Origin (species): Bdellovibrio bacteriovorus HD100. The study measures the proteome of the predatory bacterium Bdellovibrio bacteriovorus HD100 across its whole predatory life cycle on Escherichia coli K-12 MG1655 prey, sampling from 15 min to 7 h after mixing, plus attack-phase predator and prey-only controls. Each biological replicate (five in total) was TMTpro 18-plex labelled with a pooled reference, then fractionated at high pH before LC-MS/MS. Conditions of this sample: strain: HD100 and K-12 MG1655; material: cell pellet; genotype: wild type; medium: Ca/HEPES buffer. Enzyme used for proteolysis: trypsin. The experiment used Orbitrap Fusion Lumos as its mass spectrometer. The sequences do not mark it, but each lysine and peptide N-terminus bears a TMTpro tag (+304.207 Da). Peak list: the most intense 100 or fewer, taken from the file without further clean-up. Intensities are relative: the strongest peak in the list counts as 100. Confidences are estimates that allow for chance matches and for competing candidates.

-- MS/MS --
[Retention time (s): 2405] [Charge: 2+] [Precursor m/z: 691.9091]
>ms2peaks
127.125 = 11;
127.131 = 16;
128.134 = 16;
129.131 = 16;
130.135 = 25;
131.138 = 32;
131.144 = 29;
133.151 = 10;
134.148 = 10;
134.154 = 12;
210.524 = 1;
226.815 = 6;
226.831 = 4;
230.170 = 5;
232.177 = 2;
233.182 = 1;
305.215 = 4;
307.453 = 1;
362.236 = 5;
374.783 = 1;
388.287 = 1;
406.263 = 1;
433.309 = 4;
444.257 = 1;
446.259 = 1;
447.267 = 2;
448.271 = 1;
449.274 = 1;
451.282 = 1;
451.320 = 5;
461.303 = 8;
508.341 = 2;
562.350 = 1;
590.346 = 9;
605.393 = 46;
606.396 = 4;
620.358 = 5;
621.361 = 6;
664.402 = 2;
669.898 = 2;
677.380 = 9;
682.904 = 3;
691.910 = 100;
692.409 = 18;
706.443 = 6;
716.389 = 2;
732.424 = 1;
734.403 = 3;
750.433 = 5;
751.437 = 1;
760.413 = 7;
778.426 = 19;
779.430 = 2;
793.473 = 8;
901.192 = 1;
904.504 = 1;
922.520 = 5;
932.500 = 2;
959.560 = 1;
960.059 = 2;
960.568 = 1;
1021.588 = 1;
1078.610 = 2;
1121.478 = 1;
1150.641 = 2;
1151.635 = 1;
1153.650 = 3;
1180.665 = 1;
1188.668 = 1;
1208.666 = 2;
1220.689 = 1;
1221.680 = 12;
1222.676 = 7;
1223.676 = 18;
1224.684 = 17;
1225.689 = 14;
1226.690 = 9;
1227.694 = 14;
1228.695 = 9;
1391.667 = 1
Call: GVESTPGK - 99%
Modifications: only the fixed ones | Monoisotopic mass: 1381.8062 Da | Share of listed intensity explained: 73% | Taxon: Bdellovibrio bacteriovorus | Precursor neutral mass: 1381.804 Da | Order not shown by the fragments: none
Peak identities: 127.125 reporter ion, 127.131 reporter ion, 128.134 reporter ion, 129.131 reporter ion, 130.135 reporter ion, 131.138 reporter ion, 131.144 reporter ion, 133.151 reporter ion, 134.148 reporter ion, 134.154 reporter ion, 305.215 whole tag, 362.236 b1, 433.309 a2, 451.320 y1, 461.303 b2, 508.341 y2, 562.350 a3, 590.346 b3, 605.393 y3, 606.396 y3 isotope, 677.380 b4, 682.904 precursor-H2O 2+, 691.910 precursor 2+, 692.409 precursor 2+ isotope, 706.443 y4, 750.433 a5, 751.437 a5 isotope, 760.413 b5-H2O, 778.426 b5, 779.430 b5 isotope, 793.473 y5, 904.504 y6-H2O, 922.520 y6, 932.500 b7, 1021.588 y7